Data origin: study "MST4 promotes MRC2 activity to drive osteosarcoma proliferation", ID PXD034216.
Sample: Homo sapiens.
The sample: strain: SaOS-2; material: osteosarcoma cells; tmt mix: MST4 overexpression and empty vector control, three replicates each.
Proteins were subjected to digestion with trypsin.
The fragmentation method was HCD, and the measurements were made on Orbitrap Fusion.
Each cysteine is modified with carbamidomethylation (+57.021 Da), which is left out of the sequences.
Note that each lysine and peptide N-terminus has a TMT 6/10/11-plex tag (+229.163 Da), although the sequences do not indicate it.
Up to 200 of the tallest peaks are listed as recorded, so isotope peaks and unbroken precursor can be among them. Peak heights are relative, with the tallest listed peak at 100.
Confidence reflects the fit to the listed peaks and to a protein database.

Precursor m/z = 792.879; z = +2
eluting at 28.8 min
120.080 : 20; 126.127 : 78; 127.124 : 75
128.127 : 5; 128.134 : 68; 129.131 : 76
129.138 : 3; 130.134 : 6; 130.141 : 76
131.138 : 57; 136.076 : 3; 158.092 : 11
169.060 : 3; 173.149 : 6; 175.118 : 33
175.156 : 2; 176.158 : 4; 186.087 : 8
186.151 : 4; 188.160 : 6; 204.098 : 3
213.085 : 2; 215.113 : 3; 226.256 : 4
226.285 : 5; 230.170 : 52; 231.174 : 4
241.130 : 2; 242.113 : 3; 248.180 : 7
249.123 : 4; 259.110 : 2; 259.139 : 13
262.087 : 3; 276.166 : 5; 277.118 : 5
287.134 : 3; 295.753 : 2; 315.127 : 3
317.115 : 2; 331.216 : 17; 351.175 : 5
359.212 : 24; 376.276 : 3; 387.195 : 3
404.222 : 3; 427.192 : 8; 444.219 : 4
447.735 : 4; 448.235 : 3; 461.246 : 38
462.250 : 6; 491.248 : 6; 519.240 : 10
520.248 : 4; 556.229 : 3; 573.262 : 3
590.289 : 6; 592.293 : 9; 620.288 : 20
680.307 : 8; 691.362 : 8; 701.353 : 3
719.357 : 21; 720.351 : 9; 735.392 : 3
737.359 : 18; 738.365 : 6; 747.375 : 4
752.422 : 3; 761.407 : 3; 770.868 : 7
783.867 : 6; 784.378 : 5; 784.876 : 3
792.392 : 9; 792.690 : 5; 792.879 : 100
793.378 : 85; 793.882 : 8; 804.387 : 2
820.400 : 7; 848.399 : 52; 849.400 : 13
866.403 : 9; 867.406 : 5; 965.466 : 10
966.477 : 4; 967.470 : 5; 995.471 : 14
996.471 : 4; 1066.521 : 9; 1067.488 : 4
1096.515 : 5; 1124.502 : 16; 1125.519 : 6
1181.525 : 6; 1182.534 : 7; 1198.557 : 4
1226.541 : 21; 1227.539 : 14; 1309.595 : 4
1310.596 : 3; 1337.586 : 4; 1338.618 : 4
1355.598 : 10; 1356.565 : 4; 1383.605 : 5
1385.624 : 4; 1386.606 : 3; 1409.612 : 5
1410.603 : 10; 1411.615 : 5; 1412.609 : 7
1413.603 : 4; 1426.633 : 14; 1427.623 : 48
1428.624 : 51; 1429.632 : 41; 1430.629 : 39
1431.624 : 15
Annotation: 120.080 (Imm-F) | 126.127 (tag reporter) | 127.124 (tag reporter) | 128.127 (tag reporter) | 128.134 (tag reporter) | 129.131 (tag reporter) | 129.138 (tag reporter) | 130.134 (tag reporter) | 130.141 (tag reporter) | 131.138 (tag reporter) | 158.092 (y1-NH3) | 175.118 (y1) | 186.087 (internal GQ) | 230.170 (cleaved tag) | 231.174 (cleaved tag isotope) | 249.123 (internal EF-CO) | 259.139 (y2-NH3) | 262.087 (internal CT) | 276.166 (y2) | 277.118 (internal EF) | 287.134 (y5-NH3++) | 315.127 (internal EGQ) | 331.216 (a1) | 359.212 (b1) | 387.195 (y3-NH3) | 404.222 (y3) | 444.219 (y4-NH3) | 461.246 (y4) | 462.250 (y4 isotope) | 491.248 (a2) | 519.240 (b2) | 520.248 (b2 isotope) | 573.262 (y5-NH3) | 590.289 (y5) | 592.293 (a3) | 620.288 (b3) | 691.362 (a4) | 701.353 (b4-H2O) | 719.357 (b4) | 737.359 (y6) | 738.365 (y6 isotope) | 783.867 (prec-H2O++) | 792.879 (prec++) | 793.378 (prec++ isotope) | 793.882 (prec++ 2nd isotope) | 820.400 (a5) | 848.399 (b5) | 849.400 (b5 isotope) | 866.403 (y7) | 867.406 (y7 isotope) | 965.466 (y8) | 966.477 (y8 isotope) | 967.470 (a6) | 995.471 (b6) | 996.471 (b6 isotope) | 1066.521 (y9) | 1096.515 (a7) | 1124.502 (b7) | 1181.525 (b8) | 1182.534 (b8 isotope) | 1226.541 (y10) | 1227.539 (y10 isotope) | 1309.595 (b9) | 1310.596 (b9 isotope)
Call: ECTVEFEGQTR
Posterior probability: 99%
Modifications: only the fixed ones
Elemental formula: C63[13C]4H106N17[15N]O24S
Monoisotopic mass: 1583.7453 Da
Intensity explained: 74%
Bonds covered: 10 of 10
From protein: Vacuolar protein sorting-associated protein 8 homolog (VPS8, Q8N3P4)
Location: 1293-1303
Measured neutral mass: 1583.743 Da